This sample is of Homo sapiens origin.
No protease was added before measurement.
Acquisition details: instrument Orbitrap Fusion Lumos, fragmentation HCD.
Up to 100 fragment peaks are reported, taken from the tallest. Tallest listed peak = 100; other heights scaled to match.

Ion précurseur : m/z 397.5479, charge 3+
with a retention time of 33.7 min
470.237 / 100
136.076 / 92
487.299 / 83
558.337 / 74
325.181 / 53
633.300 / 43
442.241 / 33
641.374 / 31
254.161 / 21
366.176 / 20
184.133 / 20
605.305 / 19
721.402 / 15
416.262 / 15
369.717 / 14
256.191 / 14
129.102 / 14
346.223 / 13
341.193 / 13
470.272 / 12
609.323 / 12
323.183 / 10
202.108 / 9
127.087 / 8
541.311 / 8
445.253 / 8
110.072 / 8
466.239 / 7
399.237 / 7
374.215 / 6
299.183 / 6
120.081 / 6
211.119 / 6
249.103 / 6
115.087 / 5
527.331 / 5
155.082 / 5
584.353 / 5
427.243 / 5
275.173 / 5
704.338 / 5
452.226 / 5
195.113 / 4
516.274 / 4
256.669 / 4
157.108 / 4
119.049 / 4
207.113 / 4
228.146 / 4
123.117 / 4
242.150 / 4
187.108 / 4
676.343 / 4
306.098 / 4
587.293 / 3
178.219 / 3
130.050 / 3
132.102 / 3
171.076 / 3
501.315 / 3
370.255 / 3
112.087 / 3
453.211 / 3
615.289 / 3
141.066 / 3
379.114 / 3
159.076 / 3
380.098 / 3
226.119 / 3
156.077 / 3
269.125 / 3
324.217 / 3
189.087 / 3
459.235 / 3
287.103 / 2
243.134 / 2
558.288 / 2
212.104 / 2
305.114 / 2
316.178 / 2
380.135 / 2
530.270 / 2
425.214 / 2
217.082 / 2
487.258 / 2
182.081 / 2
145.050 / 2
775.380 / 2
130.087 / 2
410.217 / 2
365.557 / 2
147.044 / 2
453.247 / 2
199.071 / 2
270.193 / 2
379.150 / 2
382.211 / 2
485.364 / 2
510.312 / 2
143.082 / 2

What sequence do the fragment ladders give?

The precursor ion at m/z 397.5479 carries charge 3+, so its neutral mass is 1189.622 Da.

y ladder (C-terminus first), start = water + proton (19.018):
y1 132.102: +113.084 = L/I
y3 416.262: +284.160 = a gap (could be Q + R, in either order)
y4 487.299: +71.037 = A
y5 558.337: +71.038 = A
y6 721.402: +163.065 = Y
From the last y ion to the intact peptide (MH+): 469.23 = a stretch of undetermined residues

b ions, from the N-terminus, starting at a proton (1.007):
b2 254.161: +253.154 = a gap (could be P + R, in either order)
b3 341.193: +87.032 = S
b4 470.237: +129.044 = E
b5 633.300: +163.063 = Y
b6 704.338: +71.038 = A
b7 775.380: +71.042 = A
Mass difference, last b ion to MH+ minus H2O: 397.24 = a stretch of undetermined residues

Result: [gap 253.154]SEYAA[gap 284.160]L, incomplete where a mass is shown. I and L are not distinguished.

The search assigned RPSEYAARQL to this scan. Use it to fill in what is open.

253.154 = RP (calculated 253.154)
284.160 = RQ (calculated 284.160)
Whole peptide: calculated 1189.620 Da, measured 1189.622.

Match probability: 99%
Assigned peaks: Imm-R-NH3 (112.09); int. AA-CO (115.09); y(1) (132.10); Imm-Y (136.08); int. AA (143.08); int. SE-CO (189.09); int. SE-H2O (199.07); int. SE (217.08); int. AR (228.15); y(2)-H2O (242.15); y(2)-NH3 (243.13); b(2) (254.16); int. AAR (299.18); b(3)-H2O (323.18); b(3) (341.19); y(3)-NH3 (399.24); y(3) (416.26); int. AARQ (427.24); a(4) (442.24); b(4)-H2O (452.23); b(4)-NH3 (453.21); b(8)^2 (466.24); b(4) (470.24); y(4)-NH3 (470.27); y(4) (487.30); b(9)^2 (530.27); y(5)-NH3 (541.31); y(5) (558.34); a(5) (605.31); b(5)-H2O (615.29); b(5) (633.30); a(6) (676.34); b(6) (704.34); y(6) (721.40); b(7) (775.38)